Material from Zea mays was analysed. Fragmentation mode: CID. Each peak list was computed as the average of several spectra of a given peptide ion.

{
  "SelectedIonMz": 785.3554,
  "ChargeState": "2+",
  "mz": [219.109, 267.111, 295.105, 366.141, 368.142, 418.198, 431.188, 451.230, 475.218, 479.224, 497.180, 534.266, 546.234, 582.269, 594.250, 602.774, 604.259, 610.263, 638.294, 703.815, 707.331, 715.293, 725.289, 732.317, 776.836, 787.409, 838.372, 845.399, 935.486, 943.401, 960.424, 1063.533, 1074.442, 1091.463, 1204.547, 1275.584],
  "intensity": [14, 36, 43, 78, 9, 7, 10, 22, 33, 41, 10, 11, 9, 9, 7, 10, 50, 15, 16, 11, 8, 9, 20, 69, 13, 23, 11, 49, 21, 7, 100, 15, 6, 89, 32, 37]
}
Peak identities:
y3+ +NER: 418.198
y4+ +G: 475.218
y5+ +E: 604.259
y6+ +Q: 732.317
y7+ +L: 845.399
y8+ +D: 960.424
y9+ +M: 1091.463
y9++: 546.234
y10+ +L: 1204.547
y10++: 602.774
y11+ +A: 1275.584
y11++: 638.294
y12++ +M: 703.815
b2+ +YM: 295.105
b3+ +A: 366.141
b4+ +L: 479.224
b5+ +M: 610.263
b6+ +D: 725.289
b7+ +L: 838.372
y6-NH3+: 715.293
y8-NH3+: 943.401
y9-NH3+: 1074.442
a2+: 267.111
a4+: 451.230
a5+: 582.269
precursor-NH3++: 776.836
internal ALMD: 431.188
Peptide: YMALMDLQEGNER
ID confidence: 99%
Molecular formula: C65H104N18O23S2; Bonds covered: 10 of 12; Residues the ladder does not order: N11-R13